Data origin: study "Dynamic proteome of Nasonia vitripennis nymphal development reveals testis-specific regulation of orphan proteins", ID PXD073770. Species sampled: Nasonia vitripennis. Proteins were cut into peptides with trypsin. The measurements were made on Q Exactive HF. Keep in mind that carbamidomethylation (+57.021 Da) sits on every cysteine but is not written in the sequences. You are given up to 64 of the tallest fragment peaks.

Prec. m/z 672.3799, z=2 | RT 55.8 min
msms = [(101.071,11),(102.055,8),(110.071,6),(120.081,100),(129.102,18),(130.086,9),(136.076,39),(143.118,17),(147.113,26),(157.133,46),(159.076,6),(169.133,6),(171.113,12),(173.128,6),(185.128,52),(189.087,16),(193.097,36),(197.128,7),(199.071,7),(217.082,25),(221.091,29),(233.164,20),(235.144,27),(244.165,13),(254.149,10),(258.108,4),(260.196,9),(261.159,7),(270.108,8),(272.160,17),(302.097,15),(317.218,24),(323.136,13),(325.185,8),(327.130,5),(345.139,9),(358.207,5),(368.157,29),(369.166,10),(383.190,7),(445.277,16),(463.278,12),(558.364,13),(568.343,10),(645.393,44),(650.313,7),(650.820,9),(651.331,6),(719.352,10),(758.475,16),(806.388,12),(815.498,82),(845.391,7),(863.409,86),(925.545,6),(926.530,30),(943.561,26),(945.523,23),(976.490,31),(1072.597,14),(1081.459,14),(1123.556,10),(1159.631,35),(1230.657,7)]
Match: LASEQGLSLQGLK - 99%
Modifications: none
Chemical formula: C58H102N16O20
Theoretical neutral mass: 1342.7456 Da
Mass error: -0.3 ppm
Intensity explained: 52%
Cleavages seen: 12 of 12
Taxon: Nasonia vitripennis
Observed mass: 1342.745 Da
Fragment ions:
mz,ion
101.071,Imm-Q
102.055,Imm-E
129.102,y1-H2O
130.086,y1-NH3
143.118,internal GL-CO
147.113,y1
157.133,a2
159.076,internal AS
171.113,internal GL
185.128,b2
189.087,internal SE-CO
199.071,internal SE-H2O
217.082,internal SE
244.165,a3
254.149,b3-H2O
258.108,internal EQ
260.196,y2
272.160,b3
317.218,y3
327.130,internal SEQ-H2O
345.139,internal SEQ
383.190,b4-H2O
445.277,y4
463.278,y9-H2O++
558.364,y5
645.393,y6
758.475,y7
815.498,y8
925.545,y9-H2O
926.530,y9-NH3
943.561,y9
1072.597,y10
1159.631,y11
1230.657,y12